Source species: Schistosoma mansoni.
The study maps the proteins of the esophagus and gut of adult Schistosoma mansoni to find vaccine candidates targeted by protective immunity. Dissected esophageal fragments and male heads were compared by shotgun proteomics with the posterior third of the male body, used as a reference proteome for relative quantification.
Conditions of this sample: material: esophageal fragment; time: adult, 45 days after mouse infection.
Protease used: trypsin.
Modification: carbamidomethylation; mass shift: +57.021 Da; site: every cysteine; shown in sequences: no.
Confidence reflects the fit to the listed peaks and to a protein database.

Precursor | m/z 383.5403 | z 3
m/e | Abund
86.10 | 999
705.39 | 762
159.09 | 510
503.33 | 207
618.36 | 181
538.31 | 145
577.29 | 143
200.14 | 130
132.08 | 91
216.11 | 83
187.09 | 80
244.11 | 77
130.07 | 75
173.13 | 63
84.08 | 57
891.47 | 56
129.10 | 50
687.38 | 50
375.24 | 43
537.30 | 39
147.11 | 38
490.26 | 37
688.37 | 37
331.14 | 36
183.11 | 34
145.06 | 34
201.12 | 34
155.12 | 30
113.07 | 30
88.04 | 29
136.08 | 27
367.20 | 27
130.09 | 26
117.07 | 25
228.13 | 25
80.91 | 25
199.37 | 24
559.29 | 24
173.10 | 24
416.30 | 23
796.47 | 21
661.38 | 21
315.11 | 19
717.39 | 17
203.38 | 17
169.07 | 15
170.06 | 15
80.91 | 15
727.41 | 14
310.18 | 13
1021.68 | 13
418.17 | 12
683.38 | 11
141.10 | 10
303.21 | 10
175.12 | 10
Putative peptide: ISGWSDSLRK, almost certain
Formula: C50H81N15O16
Calculated mass: 1147.5986 Da
Mass error: +0.4 ppm
Explained intensity: 76%
Cleavages seen: 8 of 9
From protein: Ornithine aminotransferase (A7UAX7)
Protein positions: 25-34
Taxon: Schistosoma mansoni
Order taken from the database: I1-S2
Peak assignments: [(84.08, "imm(K-NH3)"), (86.10, "imm(L/I)"), (88.04, "imm(D)"), (117.07, "internal-SG-CO"), (129.10, "y1-H2O"), (130.09, "y1-NH3"), (145.06, "internal-SG"), (147.11, "y1"), (159.09, "imm(W)"), (173.13, "a2"), (183.11, "b2-H2O"), (200.14, "y3-NH3 2+"), (201.12, "b2"), (216.11, "internal-GW-CO"), (244.11, "internal-GW"), (303.21, "y2"), (331.14, "internal-SGW"), (416.30, "y3"), (418.17, "internal-SGWS"), (503.33, "y4"), (618.36, "y5"), (687.38, "y6-H2O"), (705.39, "y6"), (891.47, "y7")]